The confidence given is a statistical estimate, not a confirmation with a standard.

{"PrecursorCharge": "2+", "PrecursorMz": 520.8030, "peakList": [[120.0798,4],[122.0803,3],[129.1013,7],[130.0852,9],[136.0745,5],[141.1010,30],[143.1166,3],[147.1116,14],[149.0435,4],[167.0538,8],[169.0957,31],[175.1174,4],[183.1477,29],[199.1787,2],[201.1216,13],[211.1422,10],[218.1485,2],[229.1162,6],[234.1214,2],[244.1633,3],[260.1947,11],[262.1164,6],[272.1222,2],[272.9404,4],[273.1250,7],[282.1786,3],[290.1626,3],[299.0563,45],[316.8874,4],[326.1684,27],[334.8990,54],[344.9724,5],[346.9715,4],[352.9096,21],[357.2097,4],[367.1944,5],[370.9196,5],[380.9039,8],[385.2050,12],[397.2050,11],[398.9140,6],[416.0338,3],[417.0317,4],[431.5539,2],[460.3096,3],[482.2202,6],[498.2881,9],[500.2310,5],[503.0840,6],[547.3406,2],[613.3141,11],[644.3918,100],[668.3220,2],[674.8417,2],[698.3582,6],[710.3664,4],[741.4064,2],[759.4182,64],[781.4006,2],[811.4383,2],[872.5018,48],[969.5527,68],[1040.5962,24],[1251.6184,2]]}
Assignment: APIDPSSLIK
Reliability: firm, 99%
Formula: C47H81N11O15
Theoretical neutral mass: 1039.5914 Da
Precursor mass error: +0.1 ppm
Intensity explained: 66%
Cleavages seen: 9 of 9
Observed mass: 1039.591 Da
Order not shown by the fragments: none
Fragment assignments: {"644.3918": "y6+", "969.5527": "y9+", "759.4182": "y7+", "872.5018": "y8+", "169.0957": "b2+", "141.1010": "a2+", "183.1477": "internal PI-CO", "326.1684": "internal PID", "1040.5962": "parent+", "147.1116": "y1+", "201.1216": "internal SL", "385.2050": "internal PSSL", "397.2050": "b4+", "260.1947": "y2+", "211.1422": "internal PI", "130.0852": "y1-NH3+", "498.2881": "internal PSSLI", "129.1013": "y1-H2O+", "229.1162": "internal ID", "460.3096": "y4+", "282.1786": "b3+", "272.1222": "internal PSS", "781.4006": "b8+", "668.3220": "b7+", "547.3406": "y5+", "741.4064": "y7-H2O+"}

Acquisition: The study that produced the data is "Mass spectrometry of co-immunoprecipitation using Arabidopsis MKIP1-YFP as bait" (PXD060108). Organism: Arabidopsis thaliana. Sample conditions: strain: Col-0; extract: anti-YFP co-immunoprecipitate. Digestion was done with trypsin. The instrument in this experiment was Q Exactive. Processing: isotope clusters collapsed and converted to charge 1; other peaks left as measured.